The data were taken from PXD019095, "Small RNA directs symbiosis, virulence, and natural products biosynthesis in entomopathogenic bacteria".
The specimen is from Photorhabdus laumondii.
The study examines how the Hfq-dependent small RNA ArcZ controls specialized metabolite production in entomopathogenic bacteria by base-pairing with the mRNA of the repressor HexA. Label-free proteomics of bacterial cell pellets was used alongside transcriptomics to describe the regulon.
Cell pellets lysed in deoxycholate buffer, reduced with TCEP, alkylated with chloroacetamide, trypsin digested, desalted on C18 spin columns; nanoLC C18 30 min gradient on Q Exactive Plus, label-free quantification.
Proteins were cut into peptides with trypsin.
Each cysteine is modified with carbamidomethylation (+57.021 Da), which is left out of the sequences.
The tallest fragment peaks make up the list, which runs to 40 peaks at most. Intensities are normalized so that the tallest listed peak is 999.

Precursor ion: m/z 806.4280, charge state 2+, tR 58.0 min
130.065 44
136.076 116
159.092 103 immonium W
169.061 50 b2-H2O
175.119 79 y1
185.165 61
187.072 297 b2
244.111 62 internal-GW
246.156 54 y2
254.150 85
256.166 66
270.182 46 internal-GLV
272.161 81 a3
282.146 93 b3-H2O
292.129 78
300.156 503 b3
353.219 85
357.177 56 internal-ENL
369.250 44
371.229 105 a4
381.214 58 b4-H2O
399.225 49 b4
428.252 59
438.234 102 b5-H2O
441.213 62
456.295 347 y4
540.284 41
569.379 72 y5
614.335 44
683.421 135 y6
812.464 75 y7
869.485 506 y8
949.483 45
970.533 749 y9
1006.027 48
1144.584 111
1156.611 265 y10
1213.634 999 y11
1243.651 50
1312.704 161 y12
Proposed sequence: EGLVGWTGENLPLAR
Assignment confidence: 0.99
Mods: none
Chemical formula: C72H114N20O22
Calculated monoisotopic mass: 1610.8417 Da
Mass error: -0.1 ppm
Matched intensity: 83%
Cleavages seen: 12 of 14
Protein match: Rhodanese-like domain-containing protein (GPY51_07210, A0A6L9JII8)
Residues: 128-142
Apparently also in the isolation window: VGVIVGAEQEVAEIAK [z=2] - b3 256.166, b4 369.250, y11 1144.584, y12 1243.651